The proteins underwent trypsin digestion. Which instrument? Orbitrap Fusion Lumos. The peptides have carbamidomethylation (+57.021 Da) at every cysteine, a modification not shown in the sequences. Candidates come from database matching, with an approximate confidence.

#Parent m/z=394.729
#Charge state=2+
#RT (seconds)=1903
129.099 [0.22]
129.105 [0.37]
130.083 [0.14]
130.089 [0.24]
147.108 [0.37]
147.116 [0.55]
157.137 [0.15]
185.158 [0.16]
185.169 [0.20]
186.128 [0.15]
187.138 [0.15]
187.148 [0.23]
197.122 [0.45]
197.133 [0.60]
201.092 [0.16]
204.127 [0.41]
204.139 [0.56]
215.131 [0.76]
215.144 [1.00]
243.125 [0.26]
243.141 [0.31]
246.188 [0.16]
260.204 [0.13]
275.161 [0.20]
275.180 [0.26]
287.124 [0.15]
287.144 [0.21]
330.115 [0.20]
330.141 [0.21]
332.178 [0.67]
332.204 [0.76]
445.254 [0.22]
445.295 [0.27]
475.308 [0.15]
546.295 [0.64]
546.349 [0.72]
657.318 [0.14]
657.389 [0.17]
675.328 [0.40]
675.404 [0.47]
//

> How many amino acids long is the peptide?
It contains 8 residues.

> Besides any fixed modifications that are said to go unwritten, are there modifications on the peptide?
No modifications to list.

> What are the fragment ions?
y1-H2O: 129.105
y1-NH3: 130.089
y1: 147.116
y2-H2O: 186.128
y2: 204.139
a2: 215.144
b2: 243.141
y3: 275.180
y4: 332.204
y5: 445.295
y6: 546.349

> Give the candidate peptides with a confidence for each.
IETLGAGK (0.99)